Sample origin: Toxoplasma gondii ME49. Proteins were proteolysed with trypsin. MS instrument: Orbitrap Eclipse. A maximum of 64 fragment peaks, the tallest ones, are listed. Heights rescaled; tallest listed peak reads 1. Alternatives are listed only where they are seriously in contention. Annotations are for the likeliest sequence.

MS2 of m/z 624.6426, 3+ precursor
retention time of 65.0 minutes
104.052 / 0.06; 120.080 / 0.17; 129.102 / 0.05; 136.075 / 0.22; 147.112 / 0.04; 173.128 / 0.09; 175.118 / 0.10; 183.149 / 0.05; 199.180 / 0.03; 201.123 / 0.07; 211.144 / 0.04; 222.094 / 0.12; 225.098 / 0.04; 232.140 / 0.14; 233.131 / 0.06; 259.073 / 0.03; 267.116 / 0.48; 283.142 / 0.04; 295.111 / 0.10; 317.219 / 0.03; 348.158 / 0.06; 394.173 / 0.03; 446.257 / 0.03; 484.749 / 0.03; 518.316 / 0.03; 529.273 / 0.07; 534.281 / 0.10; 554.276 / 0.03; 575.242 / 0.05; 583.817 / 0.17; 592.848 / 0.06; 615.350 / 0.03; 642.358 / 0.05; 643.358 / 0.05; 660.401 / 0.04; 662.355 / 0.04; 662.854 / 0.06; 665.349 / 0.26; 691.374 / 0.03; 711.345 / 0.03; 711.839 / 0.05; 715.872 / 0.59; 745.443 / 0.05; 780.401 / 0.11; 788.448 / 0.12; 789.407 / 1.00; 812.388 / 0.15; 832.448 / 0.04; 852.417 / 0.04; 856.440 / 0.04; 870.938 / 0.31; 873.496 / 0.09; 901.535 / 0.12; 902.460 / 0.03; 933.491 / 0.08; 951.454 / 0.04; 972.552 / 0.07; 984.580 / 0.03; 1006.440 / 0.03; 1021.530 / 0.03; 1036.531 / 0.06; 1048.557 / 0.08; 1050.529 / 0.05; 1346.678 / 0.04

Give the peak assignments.
175.118 y1+; 232.140 y2+; 529.273 y5+; 812.388 y8+; 484.749 y9++; 534.281 y10++; 583.817 y11++; 665.349 y12++; 715.872 y13++; 789.407 y14++; 870.938 y15++; 295.111 b2+; 1050.529 y10-NH3+; 780.401 y14-H2O++; 267.116 a2+; 104.052 immonium M; 120.080 immonium F; 136.075 immonium Y

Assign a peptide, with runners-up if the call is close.
MYFTYVVRPGEAPEGR
Confidence: 99%

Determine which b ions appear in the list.
b2.

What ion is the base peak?
It is y14++ at m/z 789.407: the last 14 residues (FTYVVRPGEAPEGR), charge 2+.

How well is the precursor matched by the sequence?
Expected m/z 624.6418; deviation +1.3 ppm.